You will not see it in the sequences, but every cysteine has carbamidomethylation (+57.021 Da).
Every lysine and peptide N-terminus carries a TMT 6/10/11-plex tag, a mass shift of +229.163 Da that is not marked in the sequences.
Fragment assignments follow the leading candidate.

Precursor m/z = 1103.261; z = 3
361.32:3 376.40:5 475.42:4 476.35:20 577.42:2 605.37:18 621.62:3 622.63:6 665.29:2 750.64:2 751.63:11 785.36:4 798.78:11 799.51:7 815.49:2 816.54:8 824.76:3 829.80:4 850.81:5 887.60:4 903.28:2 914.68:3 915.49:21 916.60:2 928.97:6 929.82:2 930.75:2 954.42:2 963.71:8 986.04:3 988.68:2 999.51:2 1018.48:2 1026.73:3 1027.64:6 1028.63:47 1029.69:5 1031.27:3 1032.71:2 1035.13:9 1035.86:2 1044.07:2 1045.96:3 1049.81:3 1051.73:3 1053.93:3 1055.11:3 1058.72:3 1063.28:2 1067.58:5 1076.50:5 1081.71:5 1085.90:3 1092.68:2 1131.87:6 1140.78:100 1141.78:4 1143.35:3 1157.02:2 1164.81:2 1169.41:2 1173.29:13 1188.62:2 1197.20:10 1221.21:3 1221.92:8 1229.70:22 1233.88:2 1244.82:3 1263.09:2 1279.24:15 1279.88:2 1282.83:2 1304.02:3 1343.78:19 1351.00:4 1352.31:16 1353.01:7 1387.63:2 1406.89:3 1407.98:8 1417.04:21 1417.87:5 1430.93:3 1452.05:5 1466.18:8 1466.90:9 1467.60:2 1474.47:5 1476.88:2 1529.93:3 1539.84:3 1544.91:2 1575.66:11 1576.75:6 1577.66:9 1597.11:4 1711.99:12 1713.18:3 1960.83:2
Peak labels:
m/z 361.32: b1
m/z 376.40: y1
m/z 475.42: y2
m/z 476.35: b2
m/z 577.42: a3
m/z 605.37: b3
m/z 622.63: y3
m/z 751.63: y4
m/z 816.54: b5
m/z 915.49: b6
m/z 916.60: b6 isotope
m/z 963.71: y6
m/z 1028.63: b7
m/z 1029.69: b7 isotope
m/z 1035.13: y13++ or b14-H2O++
m/z 1044.07: b14++
m/z 1140.78: y15++
m/z 1173.29: b16++
m/z 1197.20: y16++
m/z 1221.92: y8
m/z 1229.70: b17++
m/z 1279.24: b18++
m/z 1304.02: y18++
m/z 1343.78: b19++
m/z 1352.31: y19++
m/z 1407.98: y20-H2O++
m/z 1417.04: y20++
m/z 1466.90: b21++
m/z 1474.47: y21++
m/z 1597.11: b10
m/z 1711.99: y12
m/z 1713.18: y12 isotope
Candidate sequences:
- MDEPNVIPNKPYTEEELVEFVK [99%]
Mods: only the fixed ones
Termini: one end was not made by the enzyme
Order taken from the database: P8-K10, P11-E14

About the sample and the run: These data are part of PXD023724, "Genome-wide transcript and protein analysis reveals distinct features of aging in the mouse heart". The sample derives from Mus musculus. Experimental condition: strain: Diversity Outbred; material: heart; mixed in run: 10 mice of ages 6, 12 and 18 months, both sexes. Enzyme: trypsin. Note that the data were acquired on Orbitrap Fusion with CID fragmentation. Fragment tolerance: 0.5 m/z.